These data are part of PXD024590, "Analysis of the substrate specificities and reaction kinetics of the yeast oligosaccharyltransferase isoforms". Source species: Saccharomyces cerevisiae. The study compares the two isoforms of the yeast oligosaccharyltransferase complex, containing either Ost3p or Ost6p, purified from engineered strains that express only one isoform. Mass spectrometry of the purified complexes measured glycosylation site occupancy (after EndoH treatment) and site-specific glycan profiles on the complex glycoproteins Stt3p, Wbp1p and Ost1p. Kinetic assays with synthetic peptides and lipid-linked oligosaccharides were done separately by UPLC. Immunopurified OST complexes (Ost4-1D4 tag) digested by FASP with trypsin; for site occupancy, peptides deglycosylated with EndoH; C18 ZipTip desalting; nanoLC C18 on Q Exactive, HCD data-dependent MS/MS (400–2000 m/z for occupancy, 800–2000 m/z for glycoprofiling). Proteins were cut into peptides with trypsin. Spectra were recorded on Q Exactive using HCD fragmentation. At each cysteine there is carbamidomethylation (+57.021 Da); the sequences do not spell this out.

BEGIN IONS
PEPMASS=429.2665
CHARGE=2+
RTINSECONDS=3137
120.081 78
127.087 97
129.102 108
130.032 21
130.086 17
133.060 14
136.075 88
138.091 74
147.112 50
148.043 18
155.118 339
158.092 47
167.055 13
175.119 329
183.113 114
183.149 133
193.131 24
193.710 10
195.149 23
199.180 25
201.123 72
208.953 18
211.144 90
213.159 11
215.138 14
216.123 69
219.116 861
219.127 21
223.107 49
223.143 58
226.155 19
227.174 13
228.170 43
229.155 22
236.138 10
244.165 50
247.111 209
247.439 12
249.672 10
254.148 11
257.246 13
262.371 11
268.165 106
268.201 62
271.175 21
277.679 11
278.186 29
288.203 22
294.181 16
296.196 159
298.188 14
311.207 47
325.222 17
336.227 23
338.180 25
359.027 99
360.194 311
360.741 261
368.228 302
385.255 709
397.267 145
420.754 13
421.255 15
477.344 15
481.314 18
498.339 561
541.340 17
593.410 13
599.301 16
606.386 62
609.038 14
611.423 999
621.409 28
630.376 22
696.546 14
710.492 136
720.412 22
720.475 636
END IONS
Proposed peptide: M(ox)VLIPIR (secure, 99%)
Calculated monoisotopic mass: 856.5204 Da; Mass error: -2.3 ppm; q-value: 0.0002; Source protein: Protein transport protein YIP1 (YIP1, P53039); Protein positions: 90-96
Peak labels:
y1 175.119
y2 288.203
y3 385.255
y4 498.339
y4++ 249.672
y5 611.423
y6 710.492
b2 247.111
b3 360.194
y1-NH3 158.092
y2-NH3 271.175
y3-NH3 368.228
y4-NH3 481.314
b2-CH4SO 183.113
b3-CH4SO 296.196
a2 219.116
parent-CH4SO++ 397.267
parent-NH3++ 420.754
internal IP-CO 183.149
internal LI-CO 199.180
internal IP 211.144
internal VL 213.159
internal LI 227.174